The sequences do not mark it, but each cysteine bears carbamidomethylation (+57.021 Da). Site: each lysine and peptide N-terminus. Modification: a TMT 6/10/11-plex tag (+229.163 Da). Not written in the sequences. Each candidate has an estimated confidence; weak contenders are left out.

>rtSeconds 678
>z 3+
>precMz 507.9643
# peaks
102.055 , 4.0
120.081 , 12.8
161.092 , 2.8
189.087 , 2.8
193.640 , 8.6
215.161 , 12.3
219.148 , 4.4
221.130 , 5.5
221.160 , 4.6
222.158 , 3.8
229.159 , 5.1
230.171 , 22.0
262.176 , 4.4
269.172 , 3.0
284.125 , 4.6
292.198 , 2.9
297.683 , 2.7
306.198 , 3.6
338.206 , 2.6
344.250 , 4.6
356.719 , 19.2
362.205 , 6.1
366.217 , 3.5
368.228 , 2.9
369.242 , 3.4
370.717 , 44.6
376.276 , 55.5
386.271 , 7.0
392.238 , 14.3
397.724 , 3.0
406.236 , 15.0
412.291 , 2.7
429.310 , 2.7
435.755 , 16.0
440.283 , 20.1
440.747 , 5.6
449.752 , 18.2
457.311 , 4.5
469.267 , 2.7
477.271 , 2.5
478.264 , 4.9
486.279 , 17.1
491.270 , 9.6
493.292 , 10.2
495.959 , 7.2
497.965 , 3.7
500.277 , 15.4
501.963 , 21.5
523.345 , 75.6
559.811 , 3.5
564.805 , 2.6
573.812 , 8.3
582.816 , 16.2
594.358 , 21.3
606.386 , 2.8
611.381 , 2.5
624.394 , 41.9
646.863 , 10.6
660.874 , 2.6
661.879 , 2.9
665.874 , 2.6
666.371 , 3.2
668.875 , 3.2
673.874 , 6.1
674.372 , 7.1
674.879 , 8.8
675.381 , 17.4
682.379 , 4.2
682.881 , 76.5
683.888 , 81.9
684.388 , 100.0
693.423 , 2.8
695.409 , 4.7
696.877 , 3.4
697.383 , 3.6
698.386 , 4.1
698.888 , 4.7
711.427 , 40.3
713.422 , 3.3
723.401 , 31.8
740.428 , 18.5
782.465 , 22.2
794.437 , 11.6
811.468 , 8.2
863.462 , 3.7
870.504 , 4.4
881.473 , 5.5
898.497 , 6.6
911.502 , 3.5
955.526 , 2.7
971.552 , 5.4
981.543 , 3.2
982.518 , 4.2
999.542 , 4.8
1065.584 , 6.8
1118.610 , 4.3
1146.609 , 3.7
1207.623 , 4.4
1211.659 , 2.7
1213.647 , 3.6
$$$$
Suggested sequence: RAPGEASTFK, 99%
Modifications: only the fixed ones; Elemental formula: C62[13C]8H114N16[15N]2O19; Theoretical neutral mass: 1520.8717 Da; Intensity explained: 55%; Species: Chlamydomonas reinhardtii; Neutral mass: 1520.871 Da; Stretches of unproven order: P3-G4
Annotation: [(376.28, "y1"), (523.35, "y2"), (262.18, "y2(2+)"), (624.39, "y3"), (711.43, "y4"), (782.47, "y5"), (911.50, "y6"), (1065.58, "y8"), (386.27, "b1"), (193.64, "b1(2+)"), (457.31, "b2"), (229.16, "b2(2+)"), (611.38, "b4"), (306.20, "b4(2+)"), (740.43, "b5"), (370.72, "b5(2+)"), (811.47, "b6"), (406.24, "b6(2+)"), (898.50, "b7"), (449.75, "b7(2+)"), (999.54, "b8"), (500.28, "b8(2+)"), (1146.61, "b9"), (573.81, "b9(2+)"), (606.39, "y3-H2O"), (1118.61, "y9-H2O"), (559.81, "y9-H2O(2+)"), (440.28, "b2-NH3"), (269.17, "b3-NH3(2+)"), (594.36, "b4-NH3"), (297.68, "b4-NH3(2+)"), (723.40, "b5-NH3"), (362.21, "b5-NH3(2+)"), (794.44, "b6-NH3"), (397.72, "b6-NH3(2+)"), (881.47, "b7-NH3"), (440.75, "b7-H2O(2+)"), (981.54, "b8-H2O"), (982.52, "b8-NH3"), (491.27, "b8-H2O(2+)"), (564.81, "b9-H2O(2+)"), (429.31, "a2"), (870.50, "a7"), (971.55, "a8"), (501.96, "precursor-H2O(3+)"), (161.09, "internal ST-CO"), (189.09, "internal ST"), (284.13, "internal PGE"), (102.06, "immonium E"), (120.08, "immonium F"), (230.17, "intact tag")]

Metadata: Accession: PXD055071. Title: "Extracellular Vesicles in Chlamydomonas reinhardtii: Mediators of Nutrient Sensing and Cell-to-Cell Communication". The sample was sourced from Chlamydomonas reinhardtii. Cleavage enzyme: trypsin. Fragmentation by HCD; spectra measured on Orbitrap Fusion.